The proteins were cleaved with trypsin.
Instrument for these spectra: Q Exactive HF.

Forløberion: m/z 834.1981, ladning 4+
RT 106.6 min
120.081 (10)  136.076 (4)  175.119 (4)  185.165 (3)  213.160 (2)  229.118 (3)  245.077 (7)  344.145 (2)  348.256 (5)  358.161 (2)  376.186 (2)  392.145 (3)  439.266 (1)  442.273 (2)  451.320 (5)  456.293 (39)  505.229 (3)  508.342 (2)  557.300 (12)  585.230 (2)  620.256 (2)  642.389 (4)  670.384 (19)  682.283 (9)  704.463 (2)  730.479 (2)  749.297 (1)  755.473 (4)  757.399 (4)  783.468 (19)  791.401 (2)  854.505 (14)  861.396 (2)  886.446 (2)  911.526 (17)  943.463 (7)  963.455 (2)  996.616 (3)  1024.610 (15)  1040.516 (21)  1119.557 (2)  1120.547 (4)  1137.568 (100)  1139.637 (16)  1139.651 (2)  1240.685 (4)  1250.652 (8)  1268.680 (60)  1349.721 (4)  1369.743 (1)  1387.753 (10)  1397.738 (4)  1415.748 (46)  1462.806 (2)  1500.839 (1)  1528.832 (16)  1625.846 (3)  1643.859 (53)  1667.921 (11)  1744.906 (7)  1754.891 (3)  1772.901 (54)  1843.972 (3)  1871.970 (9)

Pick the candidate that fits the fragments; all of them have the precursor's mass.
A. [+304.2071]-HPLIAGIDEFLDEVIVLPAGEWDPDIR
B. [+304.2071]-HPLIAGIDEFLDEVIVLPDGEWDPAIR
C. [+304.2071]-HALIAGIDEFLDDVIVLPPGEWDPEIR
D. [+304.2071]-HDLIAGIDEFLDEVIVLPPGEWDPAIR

Selected: D, [+304.2071]-HDLIAGIDEFLDEVIVLPPGEWDPAIR. b and y ion matches: 2 for A, 6 for B, 2 for C and 24 for D.

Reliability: 99%
Ion assignments:
* 1137.57 = y10
* 1268.68 = b9
* 1772.90 = b13
* 1643.86 = b12
* 1415.75 = b10
* 456.29 = y4
* 1040.52 = y9
* 783.47 = b4
* 670.38 = b3
* 911.53 = b6
* 1528.83 = b11
* 1139.64 = b8
* 1024.61 = b7
* 854.51 = b5
* 557.30 = b2
* 120.08 = Imm-F
* 1387.75 = a10
* 1871.97 = b14
* 682.28 = internal-PPGEWD
* 1250.65 = y11
* 943.46 = y8
* 245.08 = internal-DE
* 1744.91 = a13
* 1349.72 = y12
* 642.39 = a3
* 755.47 = a4
* 1240.69 = a9
* 175.12 = y1
* 1397.74 = b10-H2O
* 757.40 = y6
* 1120.55 = y10-NH3
* 996.62 = a7
* 1625.85 = b12-H2O
* 229.12 = internal-DL
* 505.23 = internal-IDEF
* 1754.89 = b13-H2O
* 392.15 = internal-DEF
* 1843.97 = a14
* 185.17 = internal-VI-CO
* 376.19 = internal-FLD
* 585.23 = internal-PGEWD
* 213.16 = internal-VI
* 358.16 = internal-IDE
* 1119.56 = y10-H2O
* 1462.81 = y13
* 886.45 = y7
* 442.27 = b1
* 344.15 = internal-DEV
* 439.27 = y4-NH3
* 1500.84 = a11